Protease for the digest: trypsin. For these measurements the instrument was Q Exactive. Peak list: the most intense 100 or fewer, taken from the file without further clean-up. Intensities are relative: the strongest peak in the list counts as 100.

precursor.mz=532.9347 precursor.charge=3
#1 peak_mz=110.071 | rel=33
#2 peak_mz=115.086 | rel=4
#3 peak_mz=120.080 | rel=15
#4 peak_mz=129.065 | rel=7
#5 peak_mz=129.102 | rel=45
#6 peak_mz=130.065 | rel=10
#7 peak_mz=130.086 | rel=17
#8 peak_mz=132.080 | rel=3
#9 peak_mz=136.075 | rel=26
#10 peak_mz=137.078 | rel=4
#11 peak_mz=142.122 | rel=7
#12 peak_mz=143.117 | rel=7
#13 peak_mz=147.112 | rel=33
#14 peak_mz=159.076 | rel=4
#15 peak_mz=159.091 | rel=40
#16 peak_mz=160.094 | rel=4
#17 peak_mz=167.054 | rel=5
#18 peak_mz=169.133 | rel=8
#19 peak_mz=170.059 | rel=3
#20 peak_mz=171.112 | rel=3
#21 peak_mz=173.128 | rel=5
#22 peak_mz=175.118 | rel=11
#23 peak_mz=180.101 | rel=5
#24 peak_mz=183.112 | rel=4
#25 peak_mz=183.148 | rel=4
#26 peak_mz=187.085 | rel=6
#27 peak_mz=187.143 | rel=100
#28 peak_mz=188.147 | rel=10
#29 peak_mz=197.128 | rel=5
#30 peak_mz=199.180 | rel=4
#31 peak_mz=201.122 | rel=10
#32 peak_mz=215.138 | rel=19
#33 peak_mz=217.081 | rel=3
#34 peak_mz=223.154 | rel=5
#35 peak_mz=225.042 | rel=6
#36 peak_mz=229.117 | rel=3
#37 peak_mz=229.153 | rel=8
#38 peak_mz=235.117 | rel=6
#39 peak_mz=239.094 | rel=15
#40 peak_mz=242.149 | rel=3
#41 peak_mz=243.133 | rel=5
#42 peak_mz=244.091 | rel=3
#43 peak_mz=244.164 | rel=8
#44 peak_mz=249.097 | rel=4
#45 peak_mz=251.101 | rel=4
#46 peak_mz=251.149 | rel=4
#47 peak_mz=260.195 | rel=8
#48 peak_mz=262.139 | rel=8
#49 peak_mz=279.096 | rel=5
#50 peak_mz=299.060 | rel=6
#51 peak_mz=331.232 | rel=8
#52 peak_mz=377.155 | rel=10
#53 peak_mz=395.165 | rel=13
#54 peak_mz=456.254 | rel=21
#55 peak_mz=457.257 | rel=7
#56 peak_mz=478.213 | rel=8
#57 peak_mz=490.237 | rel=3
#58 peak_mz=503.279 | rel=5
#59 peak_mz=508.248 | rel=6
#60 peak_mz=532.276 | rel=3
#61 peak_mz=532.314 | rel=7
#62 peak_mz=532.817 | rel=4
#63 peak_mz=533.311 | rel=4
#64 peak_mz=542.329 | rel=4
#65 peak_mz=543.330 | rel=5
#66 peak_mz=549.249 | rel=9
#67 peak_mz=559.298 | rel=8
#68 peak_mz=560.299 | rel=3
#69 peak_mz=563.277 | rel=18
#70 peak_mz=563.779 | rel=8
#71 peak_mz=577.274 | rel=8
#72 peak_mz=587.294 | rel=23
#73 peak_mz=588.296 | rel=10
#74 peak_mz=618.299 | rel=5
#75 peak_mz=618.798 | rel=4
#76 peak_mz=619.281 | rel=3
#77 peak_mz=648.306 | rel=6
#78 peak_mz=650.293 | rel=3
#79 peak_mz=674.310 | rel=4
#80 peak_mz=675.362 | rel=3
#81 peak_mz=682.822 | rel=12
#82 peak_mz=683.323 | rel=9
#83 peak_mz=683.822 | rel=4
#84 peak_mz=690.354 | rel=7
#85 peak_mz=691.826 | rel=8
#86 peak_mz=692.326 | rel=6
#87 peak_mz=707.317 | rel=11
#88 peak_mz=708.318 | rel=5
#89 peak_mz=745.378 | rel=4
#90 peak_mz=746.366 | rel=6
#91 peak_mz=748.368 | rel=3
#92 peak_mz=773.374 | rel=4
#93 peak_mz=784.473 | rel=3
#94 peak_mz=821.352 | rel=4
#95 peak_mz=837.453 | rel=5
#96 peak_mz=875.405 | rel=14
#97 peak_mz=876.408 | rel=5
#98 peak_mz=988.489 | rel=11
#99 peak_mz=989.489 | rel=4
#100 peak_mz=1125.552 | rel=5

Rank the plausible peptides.
TIEQHIENEGDALK (prob. 0.99)

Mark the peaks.
110.071 immonium H, 129.102 y1-H2O, 130.086 y1-NH3, 147.112 y1, 187.143 a2, 188.147 a2 isotope, 197.128 b2-H2O, 215.138 b2, 244.091 GDA internal, 260.195 y2, 331.232 y3, 377.155 EQH-H2O internal, 395.165 EQH internal, 503.279 y5, 508.248 IEQH internal, 563.277 y10^2, 563.779 y10^2 isotope, 618.299 y11-H2O^2, 618.798 y11-H2O^2 isotope, 682.822 y12-H2O^2, 683.323 y12-H2O^2 isotope, 683.822 y12-H2O^2 2nd isotope, 691.826 y12^2, 692.326 y12^2 isotope, 746.366 y7, 748.368 y13^2, 875.405 y8, 876.408 y8 isotope, 988.489 y9, 989.489 y9 isotope, 1125.552 y10

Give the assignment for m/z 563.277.
Assignment for m/z 563.277: y10^2, i.e. the last 10 residues (HIENEGDALK), charge 2+.

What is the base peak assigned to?
The signal at m/z 187.143 is annotated a2: the first 2 residues (TI), charge 1+, minus CO.

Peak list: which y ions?
y1, y2, y3, y5, y7, y8, y9, y10, y12 and y13.

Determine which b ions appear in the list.
b2.